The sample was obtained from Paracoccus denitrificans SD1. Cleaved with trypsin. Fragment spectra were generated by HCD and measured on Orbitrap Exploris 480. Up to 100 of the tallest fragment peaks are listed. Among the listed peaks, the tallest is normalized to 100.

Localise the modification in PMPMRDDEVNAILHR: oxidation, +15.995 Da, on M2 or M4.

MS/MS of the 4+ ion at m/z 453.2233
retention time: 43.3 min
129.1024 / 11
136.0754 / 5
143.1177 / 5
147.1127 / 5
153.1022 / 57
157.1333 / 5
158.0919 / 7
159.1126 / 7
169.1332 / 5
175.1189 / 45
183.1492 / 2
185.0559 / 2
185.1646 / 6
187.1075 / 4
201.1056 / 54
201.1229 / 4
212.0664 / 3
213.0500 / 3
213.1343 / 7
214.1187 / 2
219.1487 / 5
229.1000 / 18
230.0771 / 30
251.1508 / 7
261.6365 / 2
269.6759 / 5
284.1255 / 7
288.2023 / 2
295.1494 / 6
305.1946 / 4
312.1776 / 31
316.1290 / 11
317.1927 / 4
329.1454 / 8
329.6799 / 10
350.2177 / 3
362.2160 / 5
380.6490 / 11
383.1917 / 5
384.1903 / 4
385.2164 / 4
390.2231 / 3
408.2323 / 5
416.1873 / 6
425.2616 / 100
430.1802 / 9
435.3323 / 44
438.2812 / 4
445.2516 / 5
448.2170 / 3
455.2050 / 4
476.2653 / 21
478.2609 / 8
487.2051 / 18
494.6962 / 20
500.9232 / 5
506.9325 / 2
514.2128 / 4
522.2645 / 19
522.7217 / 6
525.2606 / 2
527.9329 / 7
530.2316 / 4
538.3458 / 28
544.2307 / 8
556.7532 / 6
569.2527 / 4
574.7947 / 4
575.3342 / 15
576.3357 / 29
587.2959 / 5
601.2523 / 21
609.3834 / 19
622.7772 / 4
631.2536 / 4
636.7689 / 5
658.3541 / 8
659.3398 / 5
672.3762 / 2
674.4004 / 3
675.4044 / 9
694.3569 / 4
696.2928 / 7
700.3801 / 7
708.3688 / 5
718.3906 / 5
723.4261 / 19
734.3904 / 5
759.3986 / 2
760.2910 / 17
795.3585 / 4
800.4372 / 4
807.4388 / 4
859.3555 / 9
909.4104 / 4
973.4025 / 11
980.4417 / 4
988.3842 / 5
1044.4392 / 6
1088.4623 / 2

Answer: M4 (PMPM[Oxidation]RDDEVNAILHR). The fragment evidence, b2 at 229.1000 and y13+++ at 527.9329, agrees with M4 but not with M2.

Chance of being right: 0.90
Other candidates: PMP[Oxidation]MRDDEVNAILHR, 0.05
Peak identities (top candidate): [(175.1189, "y1"), (312.1776, "y2"), (425.2616, "y3"), (213.1343, "y3++"), (538.3458, "y4"), (269.6759, "y4++"), (609.3834, "y5"), (305.1946, "y5++"), (723.4261, "y6"), (362.2160, "y6++"), (527.9329, "y13+++"), (229.1000, "b2"), (988.3842, "b8"), (494.6962, "b8++"), (544.2307, "b9++"), (601.2523, "b10++"), (636.7689, "b11++"), (158.0919, "y1-NH3"), (295.1494, "y2-NH3"), (408.2323, "y3-NH3"), (201.1056, "a2"), (214.1187, "internal VN"), (251.1508, "internal LH"), (631.2536, "internal PM[Oxidation]RDD"), (760.2910, "internal PM[Oxidation]RDDE")]